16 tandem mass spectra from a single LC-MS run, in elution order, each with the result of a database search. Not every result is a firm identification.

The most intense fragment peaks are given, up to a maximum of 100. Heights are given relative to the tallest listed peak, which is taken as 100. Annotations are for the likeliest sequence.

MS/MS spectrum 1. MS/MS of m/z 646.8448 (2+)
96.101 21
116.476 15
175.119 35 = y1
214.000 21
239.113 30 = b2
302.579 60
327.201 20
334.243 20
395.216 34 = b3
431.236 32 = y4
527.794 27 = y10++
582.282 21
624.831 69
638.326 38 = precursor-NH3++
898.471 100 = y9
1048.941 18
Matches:
1) THRPVAAEAGQR 90%

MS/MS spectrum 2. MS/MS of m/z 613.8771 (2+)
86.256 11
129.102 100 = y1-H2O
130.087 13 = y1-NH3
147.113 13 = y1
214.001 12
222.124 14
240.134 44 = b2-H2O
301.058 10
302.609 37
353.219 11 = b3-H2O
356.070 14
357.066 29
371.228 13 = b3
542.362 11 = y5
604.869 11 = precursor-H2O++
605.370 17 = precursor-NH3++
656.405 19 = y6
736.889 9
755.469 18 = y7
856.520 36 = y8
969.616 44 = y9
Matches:
1) EKLTVNGPIKK 99%

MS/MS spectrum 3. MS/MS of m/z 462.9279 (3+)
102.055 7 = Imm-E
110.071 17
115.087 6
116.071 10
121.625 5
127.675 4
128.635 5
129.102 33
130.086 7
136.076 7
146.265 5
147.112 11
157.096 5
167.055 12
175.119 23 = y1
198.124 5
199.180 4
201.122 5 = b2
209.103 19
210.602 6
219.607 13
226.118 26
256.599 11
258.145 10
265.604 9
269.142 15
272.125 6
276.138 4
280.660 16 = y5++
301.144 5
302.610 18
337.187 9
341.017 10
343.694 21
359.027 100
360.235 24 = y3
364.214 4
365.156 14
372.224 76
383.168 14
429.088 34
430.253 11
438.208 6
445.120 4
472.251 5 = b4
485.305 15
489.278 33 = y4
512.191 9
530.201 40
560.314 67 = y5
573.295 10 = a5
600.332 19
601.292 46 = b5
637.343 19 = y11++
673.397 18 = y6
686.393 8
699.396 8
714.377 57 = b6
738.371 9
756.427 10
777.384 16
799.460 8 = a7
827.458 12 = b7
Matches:
1) ISRDELLAEGKR 99%
Another precursor seems to contribute: AHSSM(+15.99)VGVDLPQK (3+), giving y1 147.112; b2 209.103; y3 372.224; b4 383.168; y4 485.305; b5 530.201; y5 600.332; y7 756.427

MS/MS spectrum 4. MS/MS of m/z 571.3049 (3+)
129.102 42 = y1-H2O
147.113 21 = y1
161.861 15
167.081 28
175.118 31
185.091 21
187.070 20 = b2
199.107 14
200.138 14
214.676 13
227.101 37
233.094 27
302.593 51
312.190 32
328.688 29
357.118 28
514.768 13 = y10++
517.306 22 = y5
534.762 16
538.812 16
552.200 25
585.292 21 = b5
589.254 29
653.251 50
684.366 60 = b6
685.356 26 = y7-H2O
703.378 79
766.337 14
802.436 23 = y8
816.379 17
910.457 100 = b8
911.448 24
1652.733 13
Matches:
1) DALREVPEVGEAGNKK 90%

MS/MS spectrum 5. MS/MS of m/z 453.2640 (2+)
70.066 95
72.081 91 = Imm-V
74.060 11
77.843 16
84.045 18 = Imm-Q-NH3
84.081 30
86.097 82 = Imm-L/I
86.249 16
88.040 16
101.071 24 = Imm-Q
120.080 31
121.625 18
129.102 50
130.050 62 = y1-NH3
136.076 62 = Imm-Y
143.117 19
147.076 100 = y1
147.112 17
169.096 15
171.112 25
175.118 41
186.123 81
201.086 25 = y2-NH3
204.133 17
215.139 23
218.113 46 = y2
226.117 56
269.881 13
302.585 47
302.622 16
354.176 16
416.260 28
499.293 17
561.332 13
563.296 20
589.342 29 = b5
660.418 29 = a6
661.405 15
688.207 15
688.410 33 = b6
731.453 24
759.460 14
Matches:
1) YRGVLVAQ 90%

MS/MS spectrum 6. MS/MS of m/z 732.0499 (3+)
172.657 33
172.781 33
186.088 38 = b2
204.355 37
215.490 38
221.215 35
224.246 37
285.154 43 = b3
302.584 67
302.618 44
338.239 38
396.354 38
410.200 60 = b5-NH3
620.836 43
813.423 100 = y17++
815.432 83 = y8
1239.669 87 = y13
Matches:
1) QGVAAAAPMGTPGAAKPGAISSQR 60%

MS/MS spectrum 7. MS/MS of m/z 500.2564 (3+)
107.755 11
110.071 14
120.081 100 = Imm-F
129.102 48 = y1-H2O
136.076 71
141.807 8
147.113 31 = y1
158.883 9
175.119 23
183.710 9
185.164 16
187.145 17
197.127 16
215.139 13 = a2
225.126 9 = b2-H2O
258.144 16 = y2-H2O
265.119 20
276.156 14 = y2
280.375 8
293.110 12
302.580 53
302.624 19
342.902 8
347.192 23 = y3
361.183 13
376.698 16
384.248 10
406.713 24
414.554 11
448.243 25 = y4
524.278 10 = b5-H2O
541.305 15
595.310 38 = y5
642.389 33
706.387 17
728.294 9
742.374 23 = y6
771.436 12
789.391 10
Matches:
1) ELKGNQSFFTAEK 99%

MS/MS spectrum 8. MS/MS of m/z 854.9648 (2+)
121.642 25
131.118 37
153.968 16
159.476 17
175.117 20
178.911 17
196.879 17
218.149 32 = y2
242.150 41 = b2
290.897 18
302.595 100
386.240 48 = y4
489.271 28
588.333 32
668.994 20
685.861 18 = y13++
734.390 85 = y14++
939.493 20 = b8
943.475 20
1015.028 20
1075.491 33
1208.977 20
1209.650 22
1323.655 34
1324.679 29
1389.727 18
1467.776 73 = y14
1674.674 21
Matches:
1) LQPSLDREPSISPAAK 90%

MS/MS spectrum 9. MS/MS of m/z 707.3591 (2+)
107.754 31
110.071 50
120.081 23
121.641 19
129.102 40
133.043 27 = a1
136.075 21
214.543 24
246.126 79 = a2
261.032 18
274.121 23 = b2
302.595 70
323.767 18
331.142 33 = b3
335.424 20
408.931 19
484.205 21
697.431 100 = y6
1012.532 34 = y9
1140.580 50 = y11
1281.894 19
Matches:
1) C(+57.02)LGAAEDPALIQR 90%

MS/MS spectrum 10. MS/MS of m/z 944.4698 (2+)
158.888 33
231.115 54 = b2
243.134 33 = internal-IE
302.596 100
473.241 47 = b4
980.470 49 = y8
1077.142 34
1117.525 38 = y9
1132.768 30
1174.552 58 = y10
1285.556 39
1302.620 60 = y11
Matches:
1) MVIEIQGHSDYQQAIR 90%

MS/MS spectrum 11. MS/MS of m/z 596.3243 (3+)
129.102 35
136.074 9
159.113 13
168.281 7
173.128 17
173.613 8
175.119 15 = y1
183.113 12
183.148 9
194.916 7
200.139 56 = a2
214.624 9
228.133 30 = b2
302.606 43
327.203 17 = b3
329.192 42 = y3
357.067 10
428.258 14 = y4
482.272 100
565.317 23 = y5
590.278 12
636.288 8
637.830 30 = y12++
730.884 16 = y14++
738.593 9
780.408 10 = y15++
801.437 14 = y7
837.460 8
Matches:
1) NLVSVGSSLEHVHVPGR 99%

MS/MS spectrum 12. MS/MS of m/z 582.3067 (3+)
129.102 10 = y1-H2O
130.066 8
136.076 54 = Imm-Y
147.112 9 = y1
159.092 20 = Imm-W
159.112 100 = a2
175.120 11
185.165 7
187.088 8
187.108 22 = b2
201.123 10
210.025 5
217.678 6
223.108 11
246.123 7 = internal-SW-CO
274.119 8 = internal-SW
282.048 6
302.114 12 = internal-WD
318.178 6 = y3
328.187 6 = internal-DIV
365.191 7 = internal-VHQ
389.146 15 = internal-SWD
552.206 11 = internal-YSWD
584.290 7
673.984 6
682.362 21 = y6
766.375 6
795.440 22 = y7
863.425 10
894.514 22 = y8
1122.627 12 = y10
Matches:
1) SVYSWDIVIVHQGNK 99%

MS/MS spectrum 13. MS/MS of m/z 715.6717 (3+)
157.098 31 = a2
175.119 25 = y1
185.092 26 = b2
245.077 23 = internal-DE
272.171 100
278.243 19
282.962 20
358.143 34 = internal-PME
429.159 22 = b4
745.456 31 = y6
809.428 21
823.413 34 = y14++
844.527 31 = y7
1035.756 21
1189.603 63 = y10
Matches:
1) SPDEAPMEVDDDVTDLKLR 90%

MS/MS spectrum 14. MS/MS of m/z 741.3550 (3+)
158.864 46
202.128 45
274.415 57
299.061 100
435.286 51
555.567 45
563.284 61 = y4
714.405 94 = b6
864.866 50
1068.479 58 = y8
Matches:
1) KLETELLDDPDNFETWEK 60%

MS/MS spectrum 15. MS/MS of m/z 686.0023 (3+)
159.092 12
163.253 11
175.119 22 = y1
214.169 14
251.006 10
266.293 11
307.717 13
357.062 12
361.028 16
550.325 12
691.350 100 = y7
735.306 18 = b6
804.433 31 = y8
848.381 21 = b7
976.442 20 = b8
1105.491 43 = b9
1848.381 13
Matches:
1) SFNRDDIQEFLGSGFPAR 90%

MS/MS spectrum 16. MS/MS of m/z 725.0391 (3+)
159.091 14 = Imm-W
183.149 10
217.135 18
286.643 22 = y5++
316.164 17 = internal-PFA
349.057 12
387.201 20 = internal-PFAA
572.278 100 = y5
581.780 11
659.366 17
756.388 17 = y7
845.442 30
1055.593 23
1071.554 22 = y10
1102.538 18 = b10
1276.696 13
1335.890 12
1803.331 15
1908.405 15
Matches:
1) GLGWDLDFVVPFAAIPENGR 60%

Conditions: Biological source: Aspergillus brasiliensis CBS 101740. Conditions of this sample: strain: CBS 101740; material: conidia; treatment: untreated control; dose: 0 J/cm2. Protein cleavage by trypsin. Spectrometer: Q Exactive HF.